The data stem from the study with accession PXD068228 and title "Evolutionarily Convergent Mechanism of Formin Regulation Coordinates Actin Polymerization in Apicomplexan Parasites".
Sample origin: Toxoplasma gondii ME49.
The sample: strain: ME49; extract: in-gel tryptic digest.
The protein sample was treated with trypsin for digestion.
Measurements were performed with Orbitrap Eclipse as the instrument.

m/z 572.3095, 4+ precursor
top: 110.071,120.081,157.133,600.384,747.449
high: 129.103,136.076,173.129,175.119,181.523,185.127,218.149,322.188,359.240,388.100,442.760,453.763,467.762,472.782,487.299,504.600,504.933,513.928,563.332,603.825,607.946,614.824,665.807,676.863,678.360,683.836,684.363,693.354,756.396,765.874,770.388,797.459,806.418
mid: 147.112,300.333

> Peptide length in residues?
Length: 19 residues.

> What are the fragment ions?
120.08: immonium F | 600.38: y5 | 110.07: immonium H | 747.45: y6 | 157.13: LA-CO internal | 487.30: y4 | 684.36: b6 | 797.46: b7 | 359.24: y3 | 693.35: b12-NH3^2 | 513.93: b13^3 | 676.86: y11^2 | 185.13: LA internal | 175.12: y1 | 467.76: b8^2 | 614.82: b10^2 | 770.39: b13^2 | 442.76: y7^2

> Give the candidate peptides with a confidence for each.
  LLGRDELHFFSSHFLQLAR (near certain, 99%)

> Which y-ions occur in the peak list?
y1, y3, y4, y5, y6, y7 and y11.

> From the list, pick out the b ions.
b6, b7, b8, b10 and b13.

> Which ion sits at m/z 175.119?
Peak at m/z 175.119, assigned y1: the last residue (R), charge 1+.